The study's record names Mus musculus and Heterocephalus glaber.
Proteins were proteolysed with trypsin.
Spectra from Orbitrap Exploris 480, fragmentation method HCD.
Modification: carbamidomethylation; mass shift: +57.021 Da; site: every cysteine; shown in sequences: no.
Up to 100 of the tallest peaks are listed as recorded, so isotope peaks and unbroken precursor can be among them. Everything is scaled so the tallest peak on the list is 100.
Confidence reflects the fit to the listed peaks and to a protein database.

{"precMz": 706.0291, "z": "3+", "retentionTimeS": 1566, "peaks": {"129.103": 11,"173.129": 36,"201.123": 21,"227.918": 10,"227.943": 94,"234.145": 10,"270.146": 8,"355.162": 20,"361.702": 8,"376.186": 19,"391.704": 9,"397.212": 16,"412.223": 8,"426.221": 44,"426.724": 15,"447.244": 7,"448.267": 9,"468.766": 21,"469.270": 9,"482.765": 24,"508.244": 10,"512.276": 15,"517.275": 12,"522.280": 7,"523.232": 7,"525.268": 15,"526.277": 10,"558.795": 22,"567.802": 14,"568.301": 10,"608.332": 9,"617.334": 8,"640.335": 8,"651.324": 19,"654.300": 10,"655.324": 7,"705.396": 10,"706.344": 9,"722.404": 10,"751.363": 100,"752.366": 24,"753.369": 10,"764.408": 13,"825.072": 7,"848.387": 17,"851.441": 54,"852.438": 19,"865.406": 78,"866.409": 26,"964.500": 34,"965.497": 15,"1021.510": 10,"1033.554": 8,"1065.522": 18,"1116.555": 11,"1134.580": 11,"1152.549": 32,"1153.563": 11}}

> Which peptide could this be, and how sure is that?
TVKHGAGAEISTVNPEQYSK - 99%

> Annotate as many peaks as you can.
751.363: y6+
865.406: y7+
851.441: b9+
426.221: b9++
173.129: a2+
1152.549: y10+
866.409: y7+ M+1
482.765: b10++
752.366: y6+ M+1
201.123: b2+
355.162: int(PEQ)
852.438: b9+ M+1
376.186: y6++
1065.522: y9+
848.387: y7-NH3+
397.212: y3+
525.268: y4+
426.724: b9++ M+1
567.802: b12-H2O++
517.275: b11-H2O++
129.103: y1-H2O+
1134.580: b12-H2O+
234.145: y2+
722.404: b8+
526.277: y4+ M+1
508.244: y4-NH3+
568.301: b12-H2O++ M+1
753.369: y6+ M+2
448.267: b4-H2O+
1033.554: b11-H2O+
361.702: b8++
412.223: int(TVNP)
617.334: b13-H2O++